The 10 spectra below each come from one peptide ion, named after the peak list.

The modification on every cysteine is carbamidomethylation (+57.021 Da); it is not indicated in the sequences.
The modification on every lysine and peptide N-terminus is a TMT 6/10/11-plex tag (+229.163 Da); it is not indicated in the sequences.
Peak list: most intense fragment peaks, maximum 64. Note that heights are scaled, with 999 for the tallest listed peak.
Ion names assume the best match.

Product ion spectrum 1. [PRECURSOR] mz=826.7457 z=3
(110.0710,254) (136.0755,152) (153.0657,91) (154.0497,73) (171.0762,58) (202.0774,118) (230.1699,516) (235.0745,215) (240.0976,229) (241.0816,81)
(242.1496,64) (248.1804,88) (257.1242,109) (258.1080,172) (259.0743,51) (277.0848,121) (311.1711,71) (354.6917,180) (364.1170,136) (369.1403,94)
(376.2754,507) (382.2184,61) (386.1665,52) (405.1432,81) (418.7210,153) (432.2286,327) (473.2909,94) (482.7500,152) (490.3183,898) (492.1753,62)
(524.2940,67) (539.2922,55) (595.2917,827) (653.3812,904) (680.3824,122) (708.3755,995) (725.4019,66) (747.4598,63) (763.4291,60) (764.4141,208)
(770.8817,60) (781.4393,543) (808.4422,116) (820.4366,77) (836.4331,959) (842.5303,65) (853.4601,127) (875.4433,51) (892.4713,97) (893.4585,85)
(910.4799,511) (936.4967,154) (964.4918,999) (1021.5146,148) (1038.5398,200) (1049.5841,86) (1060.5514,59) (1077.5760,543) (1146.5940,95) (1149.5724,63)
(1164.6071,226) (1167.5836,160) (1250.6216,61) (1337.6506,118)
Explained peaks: 964.49 [b6], 708.38 [b4], 836.43 [b5], 653.38 [y3], 490.32 [y2], 595.29 [b3], 781.44 [y4], 1077.58 [b7], 230.17 [tag ion], 910.48 [y5], 376.28 [y1], 432.23 [b2], 240.10 [int(EQ-H2O)], 1164.61 [b8], 235.07 [int(SM[Oxidation])], 764.41 [y4-NH3], 1038.54 [y6], 258.11 [int(EQ)], 1167.58 [y7], 936.50 [a6], 136.08 [Imm-Y], 1021.51 [y6-NH3], 364.12 [int(SM[Oxidation]E)], 680.38 [a4], 277.08 [int(M[Oxidation]E)], 1337.65 [y9-CH4SO], 808.44 [a5], 257.12 [int(QQ)], 892.47 [y5-H2O], 1146.59 [b8-H2O], 473.29 [y2-NH3], 1049.58 [a7], 893.46 [y5-NH3], 405.14 [int(M[Oxidation]EQ)], 242.15 [int(LQ)], 1149.57 [y7-H2O], 492.18 [int(SM[Oxidation]EQ)], 1250.62 [y8-CH4SO], 763.43 [y4-H2O], 1060.55 [b7-NH3], 386.17 [int(QEQ)], 259.07 [int(M[Oxidation]E-H2O)]
Possible peptides: {"SDYLQQLSM[Oxidation]EQEQYNK": "very strong, 99%"}
Modified residues: oxidation on M9
Chemical formula: C101[13C]8H170N24[15N]2O37S
Matched intensity: 85%
Observed mass: 2477.215 Da

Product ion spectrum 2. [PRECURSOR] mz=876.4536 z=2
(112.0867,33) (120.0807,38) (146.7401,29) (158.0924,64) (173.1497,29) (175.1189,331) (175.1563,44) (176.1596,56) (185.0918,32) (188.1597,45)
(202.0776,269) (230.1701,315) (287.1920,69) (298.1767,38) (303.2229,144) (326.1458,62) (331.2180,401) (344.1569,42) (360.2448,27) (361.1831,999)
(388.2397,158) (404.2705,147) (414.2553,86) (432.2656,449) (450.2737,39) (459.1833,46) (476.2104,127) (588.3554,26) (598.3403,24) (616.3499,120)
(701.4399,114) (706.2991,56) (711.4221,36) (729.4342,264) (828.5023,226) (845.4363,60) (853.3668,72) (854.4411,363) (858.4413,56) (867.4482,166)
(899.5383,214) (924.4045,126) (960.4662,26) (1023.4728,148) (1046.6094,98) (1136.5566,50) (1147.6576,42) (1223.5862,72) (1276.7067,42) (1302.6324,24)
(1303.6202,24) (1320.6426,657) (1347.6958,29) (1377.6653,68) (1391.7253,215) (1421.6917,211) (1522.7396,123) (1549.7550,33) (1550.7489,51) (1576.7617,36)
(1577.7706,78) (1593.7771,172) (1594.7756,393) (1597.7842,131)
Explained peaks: 361.18 [y3], 1320.64 [y12], 432.27 [b2], 331.22 [b1], 175.12 [y1], 230.17 [tag ion], 729.43 [b5], 828.50 [b6], 1391.73 [b11], 899.54 [b7], 1421.69 [y13], 867.45 [parent-H2O^2], 1023.47 [y9], 404.27 [a2], 303.22 [a1], 476.21 [y4], 924.40 [y8], 616.35 [b4], 701.44 [a5], 1046.61 [b8], 414.26 [b2-H2O], 1223.59 [y11], 853.37 [y7], 158.09 [y1-NH3], 706.30 [y6], 1136.56 [y10], 459.18 [y4-NH3], 1147.66 [b9], 344.16 [y3-NH3], 1276.71 [b10], 120.08 [Imm-F], 298.18 [int(PSI)], 711.42 [b5-H2O], 112.09 [Imm-R-NH3], 185.09 [int(PS)], 588.36 [a4], 1303.62 [y12-NH3], 1302.63 [y12-H2O], 598.34 [b4-H2O]
Possible peptides: {"TTPSIVAFTEDGER": "very strong, 99%"}
Modified residues: only the fixed ones
Chemical formula: C73[13C]4H123N18[15N]O27
Matched intensity: 72%
Observed mass: 1750.893 Da

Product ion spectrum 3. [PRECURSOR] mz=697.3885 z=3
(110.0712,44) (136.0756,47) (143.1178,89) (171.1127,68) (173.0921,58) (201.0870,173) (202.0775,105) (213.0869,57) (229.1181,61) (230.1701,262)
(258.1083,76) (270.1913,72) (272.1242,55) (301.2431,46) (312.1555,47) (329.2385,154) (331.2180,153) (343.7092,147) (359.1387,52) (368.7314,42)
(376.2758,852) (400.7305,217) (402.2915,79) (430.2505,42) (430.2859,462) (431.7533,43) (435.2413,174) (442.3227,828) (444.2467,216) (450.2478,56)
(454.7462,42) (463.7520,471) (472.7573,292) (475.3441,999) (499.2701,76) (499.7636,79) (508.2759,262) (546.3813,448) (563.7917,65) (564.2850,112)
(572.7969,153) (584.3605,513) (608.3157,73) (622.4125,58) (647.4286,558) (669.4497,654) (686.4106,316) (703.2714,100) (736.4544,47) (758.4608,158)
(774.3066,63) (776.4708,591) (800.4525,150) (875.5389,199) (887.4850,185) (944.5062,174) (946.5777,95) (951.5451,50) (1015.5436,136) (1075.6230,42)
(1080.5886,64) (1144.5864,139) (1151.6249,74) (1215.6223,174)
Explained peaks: 475.34 [y2], 376.28 [y1], 442.32 [b2], 776.47 [y5], 647.43 [y4], 546.38 [y3], 686.41 [b4], 230.17 [tag ion], 875.54 [y6], 887.49 [b6], 944.51 [b7], 1215.62 [b10], 201.09 [int(AE)], 758.46 [y5-H2O], 329.24 [b1], 800.45 [b5], 1144.59 [b9], 1015.54 [b8], 946.58 [y7], 143.12 [int(AV-CO)], 258.11 [int(GAE)], 1151.62 [b10-CH4SO], 171.11 [int(AV)], 1080.59 [b9-CH4SO], 229.12 [int(VE)], 622.41 [b4-CH4SO], 173.09 [int(TA)], 272.12 [int(AEA)], 359.14 [int(PM[Oxidation]N)], 951.55 [b8-CH4SO], 736.45 [b5-CH4SO], 301.24 [a1], 1075.62 [y8]
Possible peptides: {"VLPM[Oxidation]NSGAEAVETAVK": "very strong, 99%"}
Modified residues: oxidation on M4
Chemical formula: C85[13C]8H158N20[15N]2O29S
Matched intensity: 60%
Observed mass: 2089.144 Da

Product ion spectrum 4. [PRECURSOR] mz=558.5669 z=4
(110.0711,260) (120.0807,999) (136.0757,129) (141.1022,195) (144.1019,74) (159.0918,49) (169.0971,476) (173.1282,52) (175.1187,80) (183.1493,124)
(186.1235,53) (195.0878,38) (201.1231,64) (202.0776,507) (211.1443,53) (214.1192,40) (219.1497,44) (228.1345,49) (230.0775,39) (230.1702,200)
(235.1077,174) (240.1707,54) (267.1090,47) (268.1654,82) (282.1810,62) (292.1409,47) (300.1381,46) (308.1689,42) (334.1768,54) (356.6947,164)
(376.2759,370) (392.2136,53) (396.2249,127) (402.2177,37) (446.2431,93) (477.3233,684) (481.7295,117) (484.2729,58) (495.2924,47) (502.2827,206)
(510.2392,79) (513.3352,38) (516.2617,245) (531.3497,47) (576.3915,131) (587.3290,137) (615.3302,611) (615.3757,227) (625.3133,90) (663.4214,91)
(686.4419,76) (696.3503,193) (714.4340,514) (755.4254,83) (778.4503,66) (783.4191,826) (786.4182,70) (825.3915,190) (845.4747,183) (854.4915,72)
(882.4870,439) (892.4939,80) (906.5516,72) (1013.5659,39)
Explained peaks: 477.32 [y2], 714.43 [b5], 376.28 [y1], 502.28 [b3], 230.17 [tag ion], 845.47 [b6], 576.39 [y3], 396.22 [int(PAIN)], 663.42 [y4], 892.49 [y6], 686.44 [a5], 778.45 [y5], 282.18 [int(PAI)], 484.27 [b3-H2O], 495.29 [int(PAINV)], 300.14 [int(MPA)], 1013.57 [b8]
Possible peptides: {"NGTLVMPAINVNDSVTK": "very strong, 99%"}
Modified residues: only the fixed ones
Chemical formula: C91[13C]8H169N23[15N]2O30S
Matched intensity: 28%
Observed mass: 2230.238 Da

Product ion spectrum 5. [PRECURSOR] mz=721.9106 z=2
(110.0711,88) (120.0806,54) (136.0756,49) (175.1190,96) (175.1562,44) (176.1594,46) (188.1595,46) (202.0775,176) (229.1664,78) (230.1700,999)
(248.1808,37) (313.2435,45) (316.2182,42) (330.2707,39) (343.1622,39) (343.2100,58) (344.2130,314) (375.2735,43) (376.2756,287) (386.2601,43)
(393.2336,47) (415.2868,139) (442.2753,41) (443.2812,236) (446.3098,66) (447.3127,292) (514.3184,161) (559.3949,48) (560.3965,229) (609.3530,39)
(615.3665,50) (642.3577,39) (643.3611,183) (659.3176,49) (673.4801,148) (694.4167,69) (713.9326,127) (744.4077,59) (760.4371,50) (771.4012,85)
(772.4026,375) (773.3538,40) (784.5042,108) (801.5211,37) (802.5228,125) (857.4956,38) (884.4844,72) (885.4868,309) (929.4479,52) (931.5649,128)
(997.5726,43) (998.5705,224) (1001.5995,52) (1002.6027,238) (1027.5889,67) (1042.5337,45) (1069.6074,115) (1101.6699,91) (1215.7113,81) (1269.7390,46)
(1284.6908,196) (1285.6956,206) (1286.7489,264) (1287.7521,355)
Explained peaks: 230.17 [tag ion], 784.50 [y7], 175.12 [y1], 1027.59 [y10], 929.45 [b8], 659.32 [b5], 1042.53 [b9], 773.35 [b6]
Possible peptides: {"GEAGDNVGLLLR": "strong, 90%"}
Modified residues: only the fixed ones
Chemical formula: C59[13C]4H108N17[15N]O20
Matched intensity: 18%
Observed mass: 1441.807 Da

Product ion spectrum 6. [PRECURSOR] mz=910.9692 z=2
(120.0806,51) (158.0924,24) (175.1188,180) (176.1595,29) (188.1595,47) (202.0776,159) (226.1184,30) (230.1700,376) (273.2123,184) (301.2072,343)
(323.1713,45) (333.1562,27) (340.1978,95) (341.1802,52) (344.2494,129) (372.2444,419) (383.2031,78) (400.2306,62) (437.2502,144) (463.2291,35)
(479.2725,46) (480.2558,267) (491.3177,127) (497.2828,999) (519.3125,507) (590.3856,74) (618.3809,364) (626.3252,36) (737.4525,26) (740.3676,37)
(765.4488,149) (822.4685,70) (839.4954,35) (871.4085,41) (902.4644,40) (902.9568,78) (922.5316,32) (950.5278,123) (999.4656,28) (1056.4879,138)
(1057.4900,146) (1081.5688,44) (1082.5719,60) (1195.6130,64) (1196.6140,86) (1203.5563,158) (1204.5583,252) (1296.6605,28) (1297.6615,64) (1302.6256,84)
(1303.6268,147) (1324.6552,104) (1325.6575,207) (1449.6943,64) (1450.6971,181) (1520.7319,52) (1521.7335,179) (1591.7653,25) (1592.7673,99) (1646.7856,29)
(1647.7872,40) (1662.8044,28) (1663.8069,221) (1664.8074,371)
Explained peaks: 497.28 [y5], 519.31 [b3], 372.24 [b2], 230.17 [tag ion], 618.38 [b4], 301.21 [b1], 480.26 [y5-NH3], 273.21 [a1], 175.12 [y1], 1203.56 [y11], 765.45 [b5], 1057.49 [y10+i], 1056.49 [y10], 344.25 [a2], 491.32 [a3], 950.53 [b7], 1324.66 [b10], 1196.61 [b9+i], 1302.63 [y12], 383.20 [y4-NH3], 590.39 [a4], 822.47 [b6], 1195.61 [b9], 1449.69 [y13], 400.23 [y4], 1520.73 [y14], 120.08 [Imm-F], 323.17 [int(PPGA)], 1081.57 [b8], 871.41 [y8], 740.37 [y7], 626.33 [y6], 922.53 [a7], 226.12 [int(PGA)], 1296.66 [a10], 999.47 [y9], 333.16 [int(FGQ)], 737.45 [a5], 158.09 [y1-NH3]
Possible peptides: {"AAFVFGQMNEPPGAR": "very strong, 99%"}
Modified residues: only the fixed ones
Chemical formula: C79[13C]4H126N21[15N]O22S
Matched intensity: 69%
Observed mass: 1819.924 Da

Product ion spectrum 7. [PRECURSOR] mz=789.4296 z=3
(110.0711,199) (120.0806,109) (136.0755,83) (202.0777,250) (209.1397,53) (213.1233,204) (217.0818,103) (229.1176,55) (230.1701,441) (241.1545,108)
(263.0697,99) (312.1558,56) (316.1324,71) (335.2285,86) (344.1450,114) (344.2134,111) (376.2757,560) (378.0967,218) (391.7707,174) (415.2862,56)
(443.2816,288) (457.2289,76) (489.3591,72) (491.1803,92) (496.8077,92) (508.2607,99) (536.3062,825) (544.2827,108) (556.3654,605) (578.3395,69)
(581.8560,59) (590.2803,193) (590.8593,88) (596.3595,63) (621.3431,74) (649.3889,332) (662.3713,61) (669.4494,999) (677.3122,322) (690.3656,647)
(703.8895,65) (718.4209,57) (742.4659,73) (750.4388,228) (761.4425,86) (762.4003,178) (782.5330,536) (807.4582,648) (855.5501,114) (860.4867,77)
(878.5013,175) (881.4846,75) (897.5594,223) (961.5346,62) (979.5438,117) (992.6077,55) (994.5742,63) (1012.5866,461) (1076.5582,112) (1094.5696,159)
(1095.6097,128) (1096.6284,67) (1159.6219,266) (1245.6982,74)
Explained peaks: 669.45 [b4], 536.31 [y2], 807.46 [y5], 556.37 [b3], 376.28 [y1], 782.53 [b5], 1012.59 [b7], 230.17 [tag ion], 649.39 [y3], 443.28 [b2], 1159.62 [b8], 750.44 [y4], 897.56 [b6], 378.10 [int(DDM[Oxidation])], 878.50 [y6], 1094.57 [y8], 979.54 [y7], 344.15 [int(IDD)], 1076.56 [y8-H2O], 344.21 [b1], 217.08 [int(DT)], 263.07 [int(DM[Oxidation])], 491.18 [int(IDDM[Oxidation])], 860.49 [y6-H2O], 457.23 [int(LIDD)], 994.57 [b7-H2O], 961.53 [y7-H2O], 415.29 [a2], 229.12 [int(ID)]
Possible peptides: {"NVILIDDM[Oxidation]IDTAGTLCK": "very strong, 99%"}
Modified residues: oxidation on M8
Chemical formula: C96[13C]8H178N22[15N]2O33S2
Matched intensity: 65%
Observed mass: 2365.267 Da

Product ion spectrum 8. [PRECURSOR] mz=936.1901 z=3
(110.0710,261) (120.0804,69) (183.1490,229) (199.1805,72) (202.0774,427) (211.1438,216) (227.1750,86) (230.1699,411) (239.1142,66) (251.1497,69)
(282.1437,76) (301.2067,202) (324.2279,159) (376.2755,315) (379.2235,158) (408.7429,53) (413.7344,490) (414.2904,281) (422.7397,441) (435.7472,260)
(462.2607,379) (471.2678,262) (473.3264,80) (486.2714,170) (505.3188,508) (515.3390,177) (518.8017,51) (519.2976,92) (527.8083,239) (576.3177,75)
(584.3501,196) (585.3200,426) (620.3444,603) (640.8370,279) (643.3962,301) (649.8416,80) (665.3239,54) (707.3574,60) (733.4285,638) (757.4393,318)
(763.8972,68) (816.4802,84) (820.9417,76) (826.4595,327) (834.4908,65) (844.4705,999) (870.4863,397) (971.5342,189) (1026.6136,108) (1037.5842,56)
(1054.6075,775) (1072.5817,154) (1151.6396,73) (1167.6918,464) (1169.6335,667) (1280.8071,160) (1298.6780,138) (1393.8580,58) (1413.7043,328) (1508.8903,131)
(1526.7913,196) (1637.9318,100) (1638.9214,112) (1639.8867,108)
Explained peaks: 844.47 [b6], 1054.61 [b8], 1169.63 [y8], 733.43 [y4], 620.34 [y3], 505.32 [y2], 1167.69 [b9], 585.32 [y8^2], 230.17 [tag ion], 870.49 [y5], 1413.70 [y10], 826.46 [b6-H2O], 757.44 [b5], 376.28 [y1], 643.40 [b4], 414.29 [b2], 640.84 [y9-H2O^2], 110.07 [Imm-H], 435.75 [y5^2], 183.15 [int(PI-CO)], 211.14 [int(PI)], 301.21 [b1], 1526.79 [y11], 971.53 [y6], 515.34 [b3], 486.27 [y6^2], 324.23 [int(PII)], 1072.58 [y7], 1298.68 [y9], 1508.89 [b12], 1638.92 [b13+i], 1026.61 [a8], 1637.93 [b13], 227.18 [int(II)], 816.48 [a6], 649.84 [y9^2], 576.32 [y8-H2O^2], 199.18 [int(II-CO)], 251.15 [int(HL)], 763.90 [y11^2], 239.11 [int(TH)], 707.36 [y10^2], 1393.86 [b11], 665.32 [int(PTTHLD)]
Possible peptides: {"AITQNSPIIILDEPTTHLDEK": "very strong, 99%"}
Modified residues: only the fixed ones
Chemical formula: C119[13C]8H210N28[15N]2O40
Matched intensity: 77%
Observed mass: 2805.548 Da

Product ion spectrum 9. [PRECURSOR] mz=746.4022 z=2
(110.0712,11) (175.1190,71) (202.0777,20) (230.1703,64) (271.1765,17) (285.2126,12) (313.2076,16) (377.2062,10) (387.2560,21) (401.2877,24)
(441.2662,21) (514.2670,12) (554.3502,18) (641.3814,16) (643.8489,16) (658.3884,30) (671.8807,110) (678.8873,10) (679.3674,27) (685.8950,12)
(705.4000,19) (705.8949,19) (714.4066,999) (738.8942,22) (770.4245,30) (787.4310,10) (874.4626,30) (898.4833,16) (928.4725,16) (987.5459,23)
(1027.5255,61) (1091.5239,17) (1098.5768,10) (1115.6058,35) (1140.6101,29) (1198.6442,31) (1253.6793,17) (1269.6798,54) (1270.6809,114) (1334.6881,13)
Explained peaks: 714.41 [parent-CH4SO^2], 175.12 [y1], 230.17 [tag ion], 1027.53 [b7-CH4SO], 1115.61 [y9], 658.39 [y5], 770.42 [b5-CH4SO], 874.46 [y7], 1140.61 [b8-CH4SO], 401.29 [y3], 987.55 [y8], 441.27 [b2-CH4SO], 554.35 [b3-CH4SO], 1091.52 [b7], 271.18 [y2-NH3], 641.38 [b4-CH4SO], 898.48 [b6-CH4SO], 1098.58 [y9-NH3], 787.43 [y6], 377.21 [b1]
Possible peptides: {"M[Oxidation]QLSEQEIIR": "strong, 90%"}
Modified residues: oxidation on M1
Chemical formula: C60[13C]4H111N16[15N]O21S
Matched intensity: 73%
Observed mass: 1490.790 Da

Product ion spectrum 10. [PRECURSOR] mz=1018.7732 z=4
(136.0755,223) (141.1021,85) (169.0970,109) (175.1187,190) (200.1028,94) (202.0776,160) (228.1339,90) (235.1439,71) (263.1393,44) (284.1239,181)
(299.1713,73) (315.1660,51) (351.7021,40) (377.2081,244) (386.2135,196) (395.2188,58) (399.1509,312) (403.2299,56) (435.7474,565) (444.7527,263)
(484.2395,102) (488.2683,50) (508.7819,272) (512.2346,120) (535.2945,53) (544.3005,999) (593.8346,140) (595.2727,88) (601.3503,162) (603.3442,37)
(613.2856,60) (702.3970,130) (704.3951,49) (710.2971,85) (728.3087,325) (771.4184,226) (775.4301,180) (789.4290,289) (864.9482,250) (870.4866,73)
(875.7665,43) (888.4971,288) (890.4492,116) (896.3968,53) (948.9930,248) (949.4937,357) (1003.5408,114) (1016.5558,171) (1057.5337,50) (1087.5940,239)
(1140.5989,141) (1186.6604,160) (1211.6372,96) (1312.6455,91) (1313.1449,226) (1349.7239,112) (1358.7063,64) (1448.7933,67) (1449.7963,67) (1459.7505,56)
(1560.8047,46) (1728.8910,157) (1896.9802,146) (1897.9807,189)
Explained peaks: 949.49 [y18^2+i], 399.15 [int(PADD)], 789.43 [b6], 888.50 [b7], 864.95 [y16^2], 948.99 [y18^2], 1087.59 [b9], 771.42 [b6-H2O], 1313.14 [y25^2+i], 136.08 [Imm-Y], 175.12 [y1], 1897.98 [y18+i], 284.12 [int(PAD)], 775.43 [y7], 1016.56 [b8], 601.35 [b4], 1186.66 [b10], 1728.89 [y16], 1896.98 [y18], 1140.60 [y10], 702.40 [b5], 512.23 [int(PADDL)], 890.45 [y8], 1003.54 [y9], 1349.72 [b11], 169.10 [int(PA)], 1211.64 [y11], 200.10 [int(QA)], 1312.65 [y25^2], 228.13 [int(VQ)], 141.10 [int(PA-CO)], 299.17 [int(VQA)], 870.49 [b7-H2O], 235.14 [int(VY-CO)], 1449.80 [b12+i], 1448.79 [b12], 1358.71 [y12], 613.29 [int(PADDLT)], 1459.75 [y13], 403.23 [y3], 315.17 [int(SVQ)], 488.27 [b3], 704.40 [y6], 1560.80 [y14], 263.14 [int(VY)], 603.34 [y5]
Possible peptides: {"NGSITSVQAVYVPADDLTDPAPATTFAHLDATTVLDR": "very strong, 99%"}
Modified residues: only the fixed ones
Chemical formula: C176[13C]4H284N45[15N]O61
Matched intensity: 63%
Observed mass: 4071.064 Da

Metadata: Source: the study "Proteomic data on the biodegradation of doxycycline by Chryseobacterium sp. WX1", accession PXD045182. This one is from Chryseobacterium sp. P567. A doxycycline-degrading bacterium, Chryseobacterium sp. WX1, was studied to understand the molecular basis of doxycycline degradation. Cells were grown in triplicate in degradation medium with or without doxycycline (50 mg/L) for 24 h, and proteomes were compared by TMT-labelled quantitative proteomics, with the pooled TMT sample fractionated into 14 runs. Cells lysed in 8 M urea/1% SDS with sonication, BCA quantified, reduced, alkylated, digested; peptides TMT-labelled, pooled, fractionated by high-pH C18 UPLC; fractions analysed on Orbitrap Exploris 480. Protein digestion was performed with trypsin. Mass spectrometer Orbitrap Exploris 480, fragmentation HCD.